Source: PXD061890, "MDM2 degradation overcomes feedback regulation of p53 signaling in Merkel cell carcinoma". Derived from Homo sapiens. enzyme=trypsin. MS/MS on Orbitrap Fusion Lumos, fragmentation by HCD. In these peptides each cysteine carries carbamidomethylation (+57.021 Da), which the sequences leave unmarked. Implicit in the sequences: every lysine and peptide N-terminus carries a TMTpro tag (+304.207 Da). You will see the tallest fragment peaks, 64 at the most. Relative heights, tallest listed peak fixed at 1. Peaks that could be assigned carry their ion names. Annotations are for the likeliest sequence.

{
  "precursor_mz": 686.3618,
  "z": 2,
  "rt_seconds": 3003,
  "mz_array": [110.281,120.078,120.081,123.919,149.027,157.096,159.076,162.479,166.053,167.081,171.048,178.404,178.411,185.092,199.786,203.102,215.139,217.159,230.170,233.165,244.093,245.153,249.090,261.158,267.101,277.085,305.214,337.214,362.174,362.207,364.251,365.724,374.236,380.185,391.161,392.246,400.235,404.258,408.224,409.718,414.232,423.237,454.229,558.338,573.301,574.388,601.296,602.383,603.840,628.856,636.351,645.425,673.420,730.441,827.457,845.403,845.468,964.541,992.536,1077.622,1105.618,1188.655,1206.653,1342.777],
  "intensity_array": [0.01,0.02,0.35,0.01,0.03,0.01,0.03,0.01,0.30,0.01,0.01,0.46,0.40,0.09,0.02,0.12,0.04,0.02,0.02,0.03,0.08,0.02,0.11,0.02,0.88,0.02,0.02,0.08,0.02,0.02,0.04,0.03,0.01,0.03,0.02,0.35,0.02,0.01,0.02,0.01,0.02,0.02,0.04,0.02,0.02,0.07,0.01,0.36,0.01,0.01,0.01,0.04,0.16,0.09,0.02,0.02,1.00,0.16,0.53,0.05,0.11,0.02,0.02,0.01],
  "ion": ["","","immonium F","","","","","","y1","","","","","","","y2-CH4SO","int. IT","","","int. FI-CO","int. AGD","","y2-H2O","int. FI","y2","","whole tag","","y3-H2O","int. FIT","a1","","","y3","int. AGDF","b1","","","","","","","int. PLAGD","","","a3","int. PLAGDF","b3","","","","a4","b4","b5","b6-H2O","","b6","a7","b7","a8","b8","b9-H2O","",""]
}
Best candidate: SPLAGDFITM[Oxidation]
Estimated confidence: confident
Other contenders: none found
Elemental formula: C55[13C]7H99N11[15N]2O19S
Precursor mass error: +1.0 ppm
Share of listed intensity explained: 77%
Bond coverage: 8 of 9
Source protein: Actin-like protein 6A (ACTL6A, O96019)
Organism: Homo sapiens
Termini: one end was not made by the enzyme